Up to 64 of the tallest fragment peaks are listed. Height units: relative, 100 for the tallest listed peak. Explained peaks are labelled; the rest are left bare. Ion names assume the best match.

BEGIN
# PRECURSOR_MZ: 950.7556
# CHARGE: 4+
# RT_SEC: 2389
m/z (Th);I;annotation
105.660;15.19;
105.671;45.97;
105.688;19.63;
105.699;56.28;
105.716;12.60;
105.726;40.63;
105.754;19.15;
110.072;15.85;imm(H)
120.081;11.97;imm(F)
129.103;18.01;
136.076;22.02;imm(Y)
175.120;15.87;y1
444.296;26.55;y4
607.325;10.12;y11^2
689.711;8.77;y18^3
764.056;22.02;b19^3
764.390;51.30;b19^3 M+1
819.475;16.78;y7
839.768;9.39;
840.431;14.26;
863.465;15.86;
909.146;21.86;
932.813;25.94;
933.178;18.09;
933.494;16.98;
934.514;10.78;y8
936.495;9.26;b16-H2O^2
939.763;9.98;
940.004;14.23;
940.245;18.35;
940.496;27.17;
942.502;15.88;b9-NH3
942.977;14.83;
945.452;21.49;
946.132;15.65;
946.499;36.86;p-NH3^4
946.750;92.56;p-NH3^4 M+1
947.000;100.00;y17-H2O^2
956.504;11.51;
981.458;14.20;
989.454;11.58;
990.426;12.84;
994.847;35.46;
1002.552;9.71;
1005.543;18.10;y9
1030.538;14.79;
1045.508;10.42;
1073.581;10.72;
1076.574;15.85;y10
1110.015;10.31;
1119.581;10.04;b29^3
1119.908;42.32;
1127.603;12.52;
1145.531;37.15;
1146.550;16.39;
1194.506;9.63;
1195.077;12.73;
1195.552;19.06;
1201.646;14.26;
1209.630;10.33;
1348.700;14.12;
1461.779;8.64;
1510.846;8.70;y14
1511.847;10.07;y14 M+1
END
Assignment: GSLFLTRPSLMHYTERREDLLAHAADLFDVVAR, 90%
Formula: C169H267N49O49S; Intensity explained: 40%; Bonds covered: 9 of 32; Protein match: Quinone oxidoreductase (qor, Q727V0); Organism: Nitratidesulfovibrio vulgaris; Measured neutral mass: 3798.993 Da; Order not fixed by the main ion series: G1-E15, R16-D19, L20-A22, L27-D29, V30-A32

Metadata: Species in the dataset: Nitratidesulfovibrio vulgaris str. Hildenborough and Methanococcus maripaludis S2. Sample conditions: material: whole cells; medium: CCMA medium, anaerobic, 37 °C; time: stationary phase. Digest: trypsin. Data were collected with HCD fragmentation on Orbitrap Exploris 480.